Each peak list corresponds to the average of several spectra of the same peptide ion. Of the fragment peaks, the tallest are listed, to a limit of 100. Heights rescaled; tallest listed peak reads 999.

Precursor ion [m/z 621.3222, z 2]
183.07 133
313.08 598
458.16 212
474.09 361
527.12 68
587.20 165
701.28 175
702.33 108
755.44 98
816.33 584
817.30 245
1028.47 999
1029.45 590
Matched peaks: 1028.47 [y9] | 313.08 [b3] | 1029.45 [y9+i] | 816.33 [y7] | 817.30 [y7+i] | 458.16 [y4] | 701.28 [y6]
Top candidate: NVVIDQDDVPK
P(correct): 99%
Modified residues: none
Formula: C53H88N14O20
Theoretical neutral mass: 1240.6299 Da

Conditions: Source organism: Zea mays. Fragmentation: HCD. Expect fragment mass errors of up to 0.5 m/z.